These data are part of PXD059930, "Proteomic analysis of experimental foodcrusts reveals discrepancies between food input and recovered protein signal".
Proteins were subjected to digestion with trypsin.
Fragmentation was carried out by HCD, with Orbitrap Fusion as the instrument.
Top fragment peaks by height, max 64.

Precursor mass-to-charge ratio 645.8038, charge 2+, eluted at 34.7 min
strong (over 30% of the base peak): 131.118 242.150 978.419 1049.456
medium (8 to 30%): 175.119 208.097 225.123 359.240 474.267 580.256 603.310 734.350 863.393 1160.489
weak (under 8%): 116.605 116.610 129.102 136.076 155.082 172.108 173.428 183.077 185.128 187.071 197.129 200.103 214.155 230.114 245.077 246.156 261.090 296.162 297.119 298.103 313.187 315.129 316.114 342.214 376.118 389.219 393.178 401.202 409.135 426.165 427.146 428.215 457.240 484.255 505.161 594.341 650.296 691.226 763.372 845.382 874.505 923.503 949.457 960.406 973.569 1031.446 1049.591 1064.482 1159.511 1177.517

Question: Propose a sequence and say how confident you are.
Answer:
1. LQADEMEDLAR, very strong

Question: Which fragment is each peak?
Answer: 172.108 -> QA-CO internal; 175.119 -> y1; 185.128 -> LA internal; 187.071 -> AD internal; 200.103 -> QA internal; 214.155 -> a2; 225.123 -> b2-NH3; 242.150 -> b2; 245.077 -> DE internal; 246.156 -> y2; 261.090 -> EM internal; 296.162 -> b3-NH3; 298.103 -> ADE-H2O internal; 313.187 -> b3; 315.129 -> QAD internal; 316.114 -> ADE internal; 342.214 -> y3-NH3; 359.240 -> y3; 376.118 -> DEM internal; 428.215 -> b4; 457.240 -> y4-NH3; 474.267 -> y4; 505.161 -> DEME internal; 580.256 -> y10-H2O(2+); 603.310 -> y5; 734.350 -> y6; 845.382 -> y7-H2O; 863.393 -> y7; 960.406 -> y8-H2O; 978.419 -> y8; 1031.446 -> y9-H2O; 1049.456 -> y9; 1159.511 -> y10-H2O; 1160.489 -> y10-NH3; 1177.517 -> y10